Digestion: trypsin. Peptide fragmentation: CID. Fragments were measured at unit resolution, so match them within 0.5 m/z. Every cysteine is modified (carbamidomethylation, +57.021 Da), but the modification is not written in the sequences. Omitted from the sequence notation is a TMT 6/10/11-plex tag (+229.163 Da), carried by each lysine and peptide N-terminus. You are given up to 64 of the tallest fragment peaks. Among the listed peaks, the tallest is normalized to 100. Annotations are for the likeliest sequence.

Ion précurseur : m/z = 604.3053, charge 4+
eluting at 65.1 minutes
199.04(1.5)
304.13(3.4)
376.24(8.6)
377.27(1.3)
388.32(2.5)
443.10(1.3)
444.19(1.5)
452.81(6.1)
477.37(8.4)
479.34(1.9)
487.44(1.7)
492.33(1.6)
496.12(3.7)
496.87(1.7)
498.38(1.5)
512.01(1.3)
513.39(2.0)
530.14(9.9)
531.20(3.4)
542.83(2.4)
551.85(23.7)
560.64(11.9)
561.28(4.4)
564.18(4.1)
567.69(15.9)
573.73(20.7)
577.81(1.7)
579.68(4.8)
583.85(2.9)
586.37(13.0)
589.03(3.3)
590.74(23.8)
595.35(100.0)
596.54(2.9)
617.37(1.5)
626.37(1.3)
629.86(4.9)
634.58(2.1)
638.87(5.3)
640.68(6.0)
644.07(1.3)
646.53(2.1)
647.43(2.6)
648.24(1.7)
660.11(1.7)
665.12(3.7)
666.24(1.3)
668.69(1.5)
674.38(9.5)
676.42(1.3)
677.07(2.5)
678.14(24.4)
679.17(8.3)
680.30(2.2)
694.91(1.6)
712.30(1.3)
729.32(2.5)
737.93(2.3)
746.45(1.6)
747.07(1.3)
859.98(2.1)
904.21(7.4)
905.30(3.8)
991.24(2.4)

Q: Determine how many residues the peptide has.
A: 17 residues long.

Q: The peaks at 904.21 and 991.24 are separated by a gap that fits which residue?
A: Here the gap is 87.03, a match for serine (S) with its residue mass of 87.03.

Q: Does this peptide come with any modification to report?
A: No, none to report.

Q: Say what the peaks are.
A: 376.24 y1 +K, 477.37 y2 +T, 564.18 y3 +S, 665.12 y4 +T, 678.14 b4, 904.21 b6 +PE, 991.24 b7 +S, 560.64 b8++ +E, 729.32 b11++ +SYS, 551.85 b8-H2O++, 595.35 b9-H2O++ or y8-H2O++, 377.27 y1 M+1, 666.24 y4 M+1, 679.17 b4 M+1, 905.30 b6 M+1

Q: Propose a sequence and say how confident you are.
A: ITSFPESESYSYETSTK, near certain, 99%

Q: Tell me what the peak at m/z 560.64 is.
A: The peak at m/z 560.64 is assigned to b8++, which represents the first 8 residues (ITSFPESE), charge 2+.